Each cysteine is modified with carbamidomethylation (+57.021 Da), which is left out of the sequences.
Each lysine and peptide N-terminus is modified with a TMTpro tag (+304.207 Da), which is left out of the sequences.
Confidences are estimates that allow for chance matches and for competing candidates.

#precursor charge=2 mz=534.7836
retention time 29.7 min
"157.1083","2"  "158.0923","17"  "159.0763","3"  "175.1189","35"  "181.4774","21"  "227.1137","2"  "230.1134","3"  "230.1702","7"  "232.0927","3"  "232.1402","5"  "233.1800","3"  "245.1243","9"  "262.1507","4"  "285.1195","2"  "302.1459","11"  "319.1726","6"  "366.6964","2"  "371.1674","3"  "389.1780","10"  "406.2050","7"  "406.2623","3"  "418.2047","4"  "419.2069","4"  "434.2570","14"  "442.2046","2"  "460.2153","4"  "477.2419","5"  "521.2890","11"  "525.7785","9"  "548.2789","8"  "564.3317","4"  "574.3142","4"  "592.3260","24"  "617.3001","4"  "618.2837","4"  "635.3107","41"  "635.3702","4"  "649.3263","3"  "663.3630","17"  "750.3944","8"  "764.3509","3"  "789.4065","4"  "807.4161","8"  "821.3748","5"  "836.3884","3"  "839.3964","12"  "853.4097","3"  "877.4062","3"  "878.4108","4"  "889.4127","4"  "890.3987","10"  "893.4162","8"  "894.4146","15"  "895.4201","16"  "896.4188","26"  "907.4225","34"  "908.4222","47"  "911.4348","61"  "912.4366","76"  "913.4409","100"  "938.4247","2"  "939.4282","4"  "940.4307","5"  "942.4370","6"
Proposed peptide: ESAASGSR
ID confidence: 0.99
Lower-ranked matches: none in contention
Mods: only the fixed ones
Formula: C36[13C]7H74N12[15N]2O17
Monoisotopic mass: 1067.5532 Da
Precursor mass error: -0.5 ppm
Intensity explained: 35%
Source protein: 182 kDa tankyrase-1-binding protein (Tnks1bp1, P58871)
Location: 1462-1469
Protein's organism: Mus musculus
Residues the ladder does not order: none
Fragment matches: 157.1083 y1-H2O, 158.0923 y1-NH3, 175.1189 y1, 230.1134 int(SAA), 232.0927 int(SGS), 245.1243 y2-NH3, 262.1507 y2, 302.1459 y3-NH3, 319.1726 y3, 389.1780 y4-NH3, 406.2050 y4, 406.2623 a1, 434.2570 b1, 460.2153 y5-NH3, 477.2419 y5, 521.2890 b2, 525.7785 precursor-H2O^2, 548.2789 y6, 564.3317 a3, 574.3142 b3-H2O, 592.3260 b3, 617.3001 y7-H2O, 618.2837 y7-NH3, 635.3107 y7, 635.3702 a4, 663.3630 b4, 750.3944 b5, 789.4065 b6-H2O, 807.4161 b6

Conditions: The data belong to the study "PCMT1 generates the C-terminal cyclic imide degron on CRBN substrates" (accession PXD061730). The study's record names Homo sapiens and Mus musculus. Sample conditions: run type: fraction series; material: hippocampus; tmt channels: wild type and Crbn knockout mice (4 each); fraction: 4. Enzyme used for proteolysis: trypsin. Measured on Orbitrap Eclipse (HCD).